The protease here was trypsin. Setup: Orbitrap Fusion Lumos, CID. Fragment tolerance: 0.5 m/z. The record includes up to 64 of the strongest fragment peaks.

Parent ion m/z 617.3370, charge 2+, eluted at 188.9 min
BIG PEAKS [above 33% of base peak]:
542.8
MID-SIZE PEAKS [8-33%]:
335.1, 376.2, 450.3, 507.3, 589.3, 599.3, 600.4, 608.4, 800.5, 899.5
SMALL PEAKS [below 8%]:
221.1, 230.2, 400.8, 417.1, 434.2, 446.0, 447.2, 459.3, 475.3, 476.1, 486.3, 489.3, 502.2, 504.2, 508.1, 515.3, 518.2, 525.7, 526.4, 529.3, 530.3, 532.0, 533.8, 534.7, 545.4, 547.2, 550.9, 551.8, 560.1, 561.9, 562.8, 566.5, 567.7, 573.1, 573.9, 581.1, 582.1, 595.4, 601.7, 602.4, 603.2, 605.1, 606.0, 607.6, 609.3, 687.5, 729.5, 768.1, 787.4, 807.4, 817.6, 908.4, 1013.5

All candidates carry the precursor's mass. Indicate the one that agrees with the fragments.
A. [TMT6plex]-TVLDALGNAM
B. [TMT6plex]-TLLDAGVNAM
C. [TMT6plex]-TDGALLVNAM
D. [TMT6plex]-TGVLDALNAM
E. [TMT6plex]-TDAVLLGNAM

Selected: C, [TMT6plex]-TDGALLVNAM. How many b and y ions does each candidate match? 5 for A, 7 for B, 10 for C, 5 for D and 6 for E.

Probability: 99%
Identified fragments: y2 at 221.1, y3 at 335.1, y4-NH3 at 417.1, y4 at 434.2, a3 at 475.3, y5-NH3 at 530.3, y5 at 547.2, precursor-H2O^2 at 608.4, b5 at 687.5, b6 at 800.5, b7 at 899.5, b8 at 1013.5